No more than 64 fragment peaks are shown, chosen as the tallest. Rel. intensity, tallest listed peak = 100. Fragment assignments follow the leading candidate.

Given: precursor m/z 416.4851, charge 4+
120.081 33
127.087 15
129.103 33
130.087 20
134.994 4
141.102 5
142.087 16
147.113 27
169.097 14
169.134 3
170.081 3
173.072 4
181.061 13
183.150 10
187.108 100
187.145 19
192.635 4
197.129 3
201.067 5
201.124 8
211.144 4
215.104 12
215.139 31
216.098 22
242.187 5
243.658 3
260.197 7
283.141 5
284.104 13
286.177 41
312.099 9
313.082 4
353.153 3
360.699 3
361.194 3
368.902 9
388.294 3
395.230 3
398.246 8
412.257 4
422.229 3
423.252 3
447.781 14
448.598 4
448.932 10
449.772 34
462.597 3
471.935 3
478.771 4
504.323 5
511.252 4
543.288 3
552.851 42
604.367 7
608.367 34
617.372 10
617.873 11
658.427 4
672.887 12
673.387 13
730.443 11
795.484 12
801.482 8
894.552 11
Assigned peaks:
147.113 y1
260.197 y2
187.145 y3++
658.427 y5
795.484 y6
398.246 y6++
894.552 y7
447.781 y7++
504.323 y8++
552.851 y9++
368.902 y9+++
617.372 y10++
215.104 b2
129.103 y1-H2O
130.087 y1-NH3
242.187 y2-H2O
608.367 y10-H2O++
672.887 y11-NH3++
187.108 a2
183.150 internal-PL-CO
211.144 internal-PL
216.098 internal-SQ
617.873 y10++ 13C
673.387 y11-NH3++ 13C
Peptide: DVSQEPLVHREILK [99%]
Modifications: none; Theoretical neutral mass: 1661.9101 Da; Mass error: +0.7 ppm; Explained intensity: 56%; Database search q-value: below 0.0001; Species: Mus musculus; Neutral mass: 1661.911 Da; Order not shown by the fragments: D1-V2, S3-Q4, R10-E11

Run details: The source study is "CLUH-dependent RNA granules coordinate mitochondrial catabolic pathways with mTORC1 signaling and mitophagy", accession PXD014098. Source species: Mus musculus. Sample details: material: primary hepatocytes; genotype: liver-specific Cluh knockout. Digestion was done with trypsin. Mass spectrometer: Q Exactive. Fragmentation method: HCD.